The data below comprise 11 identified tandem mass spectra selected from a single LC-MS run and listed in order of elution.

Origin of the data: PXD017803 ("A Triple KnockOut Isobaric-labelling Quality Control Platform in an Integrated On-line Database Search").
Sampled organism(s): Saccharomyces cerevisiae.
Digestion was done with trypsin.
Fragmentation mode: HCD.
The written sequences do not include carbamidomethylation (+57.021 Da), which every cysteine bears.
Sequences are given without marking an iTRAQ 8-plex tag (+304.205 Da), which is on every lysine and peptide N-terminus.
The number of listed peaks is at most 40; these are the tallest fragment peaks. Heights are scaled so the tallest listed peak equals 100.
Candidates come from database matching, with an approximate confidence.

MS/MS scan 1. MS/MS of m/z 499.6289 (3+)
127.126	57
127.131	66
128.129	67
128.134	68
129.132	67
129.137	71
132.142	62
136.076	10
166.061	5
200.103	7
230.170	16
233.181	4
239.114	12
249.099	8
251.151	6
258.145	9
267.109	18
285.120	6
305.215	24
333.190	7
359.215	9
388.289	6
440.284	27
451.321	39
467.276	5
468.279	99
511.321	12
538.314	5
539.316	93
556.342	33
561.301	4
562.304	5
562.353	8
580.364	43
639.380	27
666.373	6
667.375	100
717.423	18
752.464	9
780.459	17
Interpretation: YAQIHEK, probability 0.99
Formula: C54[13C]14H109N17[15N]2O18
Precursor mass error: +2.7 ppm
Explained intensity: 51%
Bond coverage: 6 of 6
Fragment matches:
136.076  Imm-Y
200.103  AQ internal
239.114  HE-CO internal
249.099  HE-H2O internal
251.151  IH internal
267.109  HE internal
305.215  intact tag
359.215  y3²⁺
440.284  a1
451.321  y1
468.279  b1
511.321  a2
539.316  b2
562.353  y2-H2O
580.364  y2
639.380  a3
667.375  b3
717.423  y3
752.464  a4
780.459  b4

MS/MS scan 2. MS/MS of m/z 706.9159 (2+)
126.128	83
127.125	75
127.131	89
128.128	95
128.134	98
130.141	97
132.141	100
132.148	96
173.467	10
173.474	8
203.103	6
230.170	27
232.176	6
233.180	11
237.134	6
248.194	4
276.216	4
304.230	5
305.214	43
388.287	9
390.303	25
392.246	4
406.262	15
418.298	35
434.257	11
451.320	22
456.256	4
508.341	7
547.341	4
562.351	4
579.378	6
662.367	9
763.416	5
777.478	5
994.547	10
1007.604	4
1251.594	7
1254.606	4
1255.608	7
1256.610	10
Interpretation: ELDTAQK, probability 0.90
Formula: C47[13C]14H105N15[15N]2O20
Precursor mass error: +2.9 ppm
Explained intensity: 11%
Bond coverage: 6 of 6
Fragment matches:
305.214  intact tag
406.262  a1
434.257  b1
451.320  y1
547.341  b2
562.351  y2-NH3
579.378  y2
662.367  b3
763.416  b4

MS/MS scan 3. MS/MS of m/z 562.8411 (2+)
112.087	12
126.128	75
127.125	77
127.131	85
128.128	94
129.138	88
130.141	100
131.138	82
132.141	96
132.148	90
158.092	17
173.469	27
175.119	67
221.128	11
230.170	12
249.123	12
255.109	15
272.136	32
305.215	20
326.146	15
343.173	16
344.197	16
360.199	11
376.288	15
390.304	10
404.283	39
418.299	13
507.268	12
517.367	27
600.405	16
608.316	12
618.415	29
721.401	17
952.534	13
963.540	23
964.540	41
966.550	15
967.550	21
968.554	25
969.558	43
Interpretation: VITFANR, probability 0.99
Formula: C44[13C]7H85N14[15N]O13
Precursor mass error: +1.8 ppm
Explained intensity: 24%
Bond coverage: 5 of 6
Fragment matches:
112.087  Imm-R-NH3
158.092  y1-NH3
175.119  y1
272.136  y2-NH3
305.215  intact tag
343.173  y3-NH3
360.199  y3
376.288  a1
404.283  b1
507.268  y4
517.367  b2
600.405  b3-H2O
608.316  y5
618.415  b3
721.401  y6

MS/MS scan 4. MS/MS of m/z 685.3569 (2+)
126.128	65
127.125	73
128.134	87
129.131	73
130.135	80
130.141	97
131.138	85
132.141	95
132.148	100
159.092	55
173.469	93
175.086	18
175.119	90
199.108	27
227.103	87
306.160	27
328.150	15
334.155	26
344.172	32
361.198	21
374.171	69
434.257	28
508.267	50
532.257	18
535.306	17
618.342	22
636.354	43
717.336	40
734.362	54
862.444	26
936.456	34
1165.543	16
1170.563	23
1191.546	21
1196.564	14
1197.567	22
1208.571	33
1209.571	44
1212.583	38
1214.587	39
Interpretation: ETTPEFWR, probability 0.99
Formula: C56[13C]7H92N15[15N]O18
Precursor mass error: +0.9 ppm
Explained intensity: 31%
Bond coverage: 6 of 7
Fragment matches:
159.092  Imm-W
175.119  y1
328.150  TPE internal
344.172  y2-NH3
361.198  y2
374.171  PEF internal
434.257  b1
508.267  y3
535.306  b2
618.342  b3-H2O
636.354  b3
717.336  y5-NH3
734.362  y5
862.444  b5
936.456  y7

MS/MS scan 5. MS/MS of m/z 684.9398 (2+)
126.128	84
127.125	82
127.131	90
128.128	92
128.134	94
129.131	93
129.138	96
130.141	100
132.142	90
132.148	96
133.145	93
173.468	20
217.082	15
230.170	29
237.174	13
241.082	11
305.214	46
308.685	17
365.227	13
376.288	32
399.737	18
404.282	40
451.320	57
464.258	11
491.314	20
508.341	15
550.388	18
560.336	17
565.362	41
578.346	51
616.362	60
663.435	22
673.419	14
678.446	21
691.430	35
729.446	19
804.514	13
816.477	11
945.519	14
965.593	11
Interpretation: VSSIIGGK, probability 0.99
Formula: C47[13C]14H109N15[15N]2O17
Precursor mass error: +3.8 ppm
Explained intensity: 25%
Bond coverage: 7 of 7
Fragment matches:
305.214  intact tag
376.288  a1
404.282  b1
451.320  y1
491.314  b2
508.341  y2
560.336  b3-H2O
565.362  y3
578.346  b3
663.435  a4
673.419  b4-H2O
678.446  y4
691.430  b4
804.514  b5
965.593  y7

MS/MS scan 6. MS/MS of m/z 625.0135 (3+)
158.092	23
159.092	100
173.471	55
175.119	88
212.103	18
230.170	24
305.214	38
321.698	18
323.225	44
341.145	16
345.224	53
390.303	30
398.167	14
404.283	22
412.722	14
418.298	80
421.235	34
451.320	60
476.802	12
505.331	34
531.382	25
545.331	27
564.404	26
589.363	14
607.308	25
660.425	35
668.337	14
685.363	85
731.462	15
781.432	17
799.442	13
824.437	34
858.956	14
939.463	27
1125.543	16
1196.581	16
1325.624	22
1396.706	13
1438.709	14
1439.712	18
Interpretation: IIEAWDRPNEGIR, probability 0.99
Formula: C76[13C]7H133N24[15N]O24
Precursor mass error: +1.4 ppm
Explained intensity: 68%
Bond coverage: 8 of 12
Fragment matches:
158.092  y1-NH3
159.092  Imm-W
175.119  y1
212.103  PN internal
305.214  intact tag
341.145  PNE internal
345.224  y3
390.303  a1
398.167  PNEG internal
412.722  y7-NH3²⁺
418.298  b1
421.235  y7²⁺
531.382  b2
607.308  y10²⁺
660.425  b3
668.337  y6-NH3
685.363  y6
731.462  b4
824.437  y7-NH3
939.463  y8-NH3
1125.543  y9-NH3
1196.581  y10-NH3
1325.624  y11-NH3
1438.709  y12-NH3
1439.712  y12-NH3 M+1

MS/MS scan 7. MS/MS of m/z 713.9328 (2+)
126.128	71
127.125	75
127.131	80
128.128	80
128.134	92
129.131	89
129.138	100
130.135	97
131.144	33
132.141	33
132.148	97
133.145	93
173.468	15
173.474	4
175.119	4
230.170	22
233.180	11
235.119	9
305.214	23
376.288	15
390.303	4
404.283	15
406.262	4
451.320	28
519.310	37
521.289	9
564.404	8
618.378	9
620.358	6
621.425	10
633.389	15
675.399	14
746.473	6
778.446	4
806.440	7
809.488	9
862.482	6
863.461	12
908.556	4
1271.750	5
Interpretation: VDVGMGIK, probability 0.90
Formula: C49[13C]14H111N15[15N]2O17S
Precursor mass error: +2.5 ppm
Explained intensity: 16%
Bond coverage: 7 of 7
Fragment matches:
305.214  intact tag
376.288  a1
404.283  b1
451.320  y1
519.310  b2
564.404  y2
618.378  b3
621.425  y3
675.399  b4
778.446  a5
806.440  b5
809.488  y5
863.461  b6
908.556  y6

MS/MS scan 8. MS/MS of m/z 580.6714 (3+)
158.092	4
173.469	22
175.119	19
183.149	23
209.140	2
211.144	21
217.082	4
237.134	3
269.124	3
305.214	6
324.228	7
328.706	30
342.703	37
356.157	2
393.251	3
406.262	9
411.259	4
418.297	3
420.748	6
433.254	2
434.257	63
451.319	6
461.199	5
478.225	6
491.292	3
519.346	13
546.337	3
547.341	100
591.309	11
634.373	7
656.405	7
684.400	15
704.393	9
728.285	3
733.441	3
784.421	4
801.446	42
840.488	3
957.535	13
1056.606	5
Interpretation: ELHVGVPLLSSER, probability 0.99
Formula: C70[13C]7H130N21[15N]O23
Precursor mass error: +2.3 ppm
Explained intensity: 83%
Bond coverage: 10 of 12
Fragment matches:
158.092  y1-NH3
175.119  y1
183.149  PL-CO internal
209.140  HV-CO internal
211.144  PL internal
217.082  SE internal
237.134  HV internal
305.214  intact tag
324.228  PLL internal
342.703  b3²⁺
406.262  a1
411.259  PLLS internal
420.748  b5²⁺
434.257  b1
461.199  y4-NH3
478.225  y4
519.346  a2
547.341  b2
591.309  y5
656.405  a3
684.400  b3
704.393  y6
784.421  y7-NH3
801.446  y7
840.488  b5
957.535  y9
1056.606  y10

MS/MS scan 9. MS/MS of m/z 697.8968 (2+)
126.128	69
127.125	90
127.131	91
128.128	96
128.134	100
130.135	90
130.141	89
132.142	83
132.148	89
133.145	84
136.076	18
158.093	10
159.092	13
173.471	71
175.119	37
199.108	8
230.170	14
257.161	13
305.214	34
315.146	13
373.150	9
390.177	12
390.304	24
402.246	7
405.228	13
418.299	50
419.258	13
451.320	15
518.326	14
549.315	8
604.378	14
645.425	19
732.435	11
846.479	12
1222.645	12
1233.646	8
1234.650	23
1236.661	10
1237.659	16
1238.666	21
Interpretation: LWQNFQVR, probability 0.90
Formula: C58[13C]7H99N18[15N]O15
Precursor mass error: +1.2 ppm
Explained intensity: 16%
Bond coverage: 6 of 7
Fragment matches:
158.093  y1-NH3
159.092  Imm-W
175.119  y1
257.161  y2-NH3
305.214  intact tag
390.304  a1
402.246  y3
418.299  b1
549.315  y4
604.378  b2
732.435  b3
846.479  b4

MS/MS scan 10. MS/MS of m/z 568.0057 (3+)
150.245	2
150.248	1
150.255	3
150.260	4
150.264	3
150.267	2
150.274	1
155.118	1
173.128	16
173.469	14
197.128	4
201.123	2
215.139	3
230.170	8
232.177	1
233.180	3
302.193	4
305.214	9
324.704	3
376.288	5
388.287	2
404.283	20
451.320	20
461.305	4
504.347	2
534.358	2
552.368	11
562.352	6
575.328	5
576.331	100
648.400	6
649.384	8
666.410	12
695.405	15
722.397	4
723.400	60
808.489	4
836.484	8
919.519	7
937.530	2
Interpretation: VGDFITVNTK, probability 0.99
Formula: C63[13C]14H128N18[15N]2O22
Precursor mass error: +1.8 ppm
Explained intensity: 83%
Bond coverage: 9 of 9
Fragment matches:
173.128  TV-CO internal
197.128  IT-H2O internal
201.123  TV internal
215.139  IT internal
305.214  intact tag
324.704  y3-H2O²⁺
376.288  a1
404.283  b1
451.320  y1
461.305  b2
534.358  y2-H2O
552.368  y2
576.331  b3
648.400  y3-H2O
649.384  y3-NH3
666.410  y3
695.405  a4
723.400  b4
808.489  a5
836.484  b5
919.519  b6-H2O
937.530  b6

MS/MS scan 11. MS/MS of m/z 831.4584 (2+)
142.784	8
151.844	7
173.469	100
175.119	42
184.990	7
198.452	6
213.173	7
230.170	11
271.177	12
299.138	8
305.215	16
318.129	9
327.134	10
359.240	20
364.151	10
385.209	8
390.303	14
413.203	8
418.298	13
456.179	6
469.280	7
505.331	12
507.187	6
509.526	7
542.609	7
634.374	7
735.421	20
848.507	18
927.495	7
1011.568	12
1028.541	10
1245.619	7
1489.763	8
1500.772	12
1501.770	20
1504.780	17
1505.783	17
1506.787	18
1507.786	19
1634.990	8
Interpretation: LSETLYYEALR, probability 0.99
Formula: C69[13C]7H120N17[15N]O23
Precursor mass error: +2.6 ppm
Explained intensity: 41%
Bond coverage: 8 of 10
Fragment matches:
175.119  y1
271.177  y2-NH3
305.215  intact tag
318.129  SET internal
359.240  y3
364.151  YEA internal
390.303  a1
418.298  b1
456.179  YYE internal
505.331  b2
634.374  b3
735.421  b4
848.507  b5
927.495  y7
1011.568  b6
1028.541  y8